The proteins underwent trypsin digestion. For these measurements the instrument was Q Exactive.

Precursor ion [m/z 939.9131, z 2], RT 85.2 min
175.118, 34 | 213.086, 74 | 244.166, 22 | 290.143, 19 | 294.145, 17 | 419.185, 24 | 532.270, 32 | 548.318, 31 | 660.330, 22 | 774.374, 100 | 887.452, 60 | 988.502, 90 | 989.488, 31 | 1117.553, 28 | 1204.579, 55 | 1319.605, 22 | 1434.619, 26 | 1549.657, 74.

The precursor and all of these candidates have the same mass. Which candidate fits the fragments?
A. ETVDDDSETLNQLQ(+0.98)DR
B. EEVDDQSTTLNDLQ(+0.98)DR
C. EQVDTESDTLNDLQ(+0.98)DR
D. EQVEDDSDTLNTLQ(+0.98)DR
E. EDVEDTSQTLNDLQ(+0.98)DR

A (ETVDDDSETLNQLQ(+0.98)DR).

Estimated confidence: 0.98
Annotation:
175.118,y1
213.086,b2-H2O
290.143,y2
419.185,y3
532.270,y4
660.330,y5
774.374,y6
887.452,y7
988.502,y8
1117.553,y9
1204.579,y10
1319.605,y11
1434.619,y12
1549.657,y13